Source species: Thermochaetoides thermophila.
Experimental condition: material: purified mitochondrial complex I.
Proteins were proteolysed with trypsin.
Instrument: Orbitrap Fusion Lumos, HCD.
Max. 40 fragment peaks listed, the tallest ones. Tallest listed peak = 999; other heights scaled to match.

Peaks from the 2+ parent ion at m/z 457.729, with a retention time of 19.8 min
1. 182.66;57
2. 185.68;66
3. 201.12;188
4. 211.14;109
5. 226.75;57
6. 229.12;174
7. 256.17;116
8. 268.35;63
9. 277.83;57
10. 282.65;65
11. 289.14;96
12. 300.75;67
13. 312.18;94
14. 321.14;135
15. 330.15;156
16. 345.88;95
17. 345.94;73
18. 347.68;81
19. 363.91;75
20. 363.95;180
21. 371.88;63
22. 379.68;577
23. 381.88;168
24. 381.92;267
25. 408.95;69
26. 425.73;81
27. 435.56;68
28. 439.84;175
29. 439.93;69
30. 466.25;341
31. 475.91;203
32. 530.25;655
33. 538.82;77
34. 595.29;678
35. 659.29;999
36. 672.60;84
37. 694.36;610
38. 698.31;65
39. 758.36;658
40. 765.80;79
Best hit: GVVEAM(+15.99)HR (0.99)
PTMs: oxidation on M6
Elemental formula: C37H63N13O12S
Calculated monoisotopic mass: 913.4440 Da
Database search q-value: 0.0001
Protein: Prohibitin-like protein (CTHT_0041710, G0SAB8)
Residues: 237-244
Neutral mass: 913.443 Da
Residues the ladder does not order: G1-V2, A5-M6, H7-R8
Explained peaks: [(312.18, "y2"), (530.25, "y4"), (659.29, "y5"), (330.15, "y5 2+"), (758.36, "y6"), (379.68, "y6 2+"), (256.17, "b3"), (466.25, "y4-CH4SO"), (595.29, "y5-CH4SO"), (321.14, "y5-H2O 2+"), (694.36, "y6-CH4SO"), (347.68, "y6-CH4SO 2+"), (425.73, "prec-CH4SO 2+"), (201.12, "internal VE-CO"), (229.12, "internal VE")]